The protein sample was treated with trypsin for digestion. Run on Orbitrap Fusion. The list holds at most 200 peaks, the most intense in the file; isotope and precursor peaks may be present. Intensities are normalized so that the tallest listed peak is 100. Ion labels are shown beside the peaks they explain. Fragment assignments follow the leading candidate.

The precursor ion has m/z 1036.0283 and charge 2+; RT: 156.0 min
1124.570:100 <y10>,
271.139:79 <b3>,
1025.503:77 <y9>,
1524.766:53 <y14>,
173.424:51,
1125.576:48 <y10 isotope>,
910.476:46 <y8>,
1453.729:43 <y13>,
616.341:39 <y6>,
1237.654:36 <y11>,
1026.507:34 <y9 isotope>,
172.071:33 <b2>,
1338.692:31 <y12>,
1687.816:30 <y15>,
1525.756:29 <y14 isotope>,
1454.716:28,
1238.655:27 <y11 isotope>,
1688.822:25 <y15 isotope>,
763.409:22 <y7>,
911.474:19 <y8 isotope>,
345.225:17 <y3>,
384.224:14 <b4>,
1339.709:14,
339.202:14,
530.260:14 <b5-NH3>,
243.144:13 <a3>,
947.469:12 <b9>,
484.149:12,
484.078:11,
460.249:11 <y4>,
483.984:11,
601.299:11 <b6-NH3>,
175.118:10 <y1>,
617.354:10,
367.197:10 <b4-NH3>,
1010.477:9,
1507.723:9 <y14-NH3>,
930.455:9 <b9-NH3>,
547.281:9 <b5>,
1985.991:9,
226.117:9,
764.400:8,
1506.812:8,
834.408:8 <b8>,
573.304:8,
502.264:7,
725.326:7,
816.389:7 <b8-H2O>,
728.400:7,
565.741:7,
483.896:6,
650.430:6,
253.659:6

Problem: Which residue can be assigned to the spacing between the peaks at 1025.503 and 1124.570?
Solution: The gap amounts to 99.067; the matching residue is valine (V) at residue mass 99.068.

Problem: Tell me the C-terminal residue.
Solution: Arginine, i.e. R.

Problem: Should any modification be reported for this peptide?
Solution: None to report.

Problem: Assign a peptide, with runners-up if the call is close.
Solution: GNVLYADTLVDFFGVDAVR [0.99]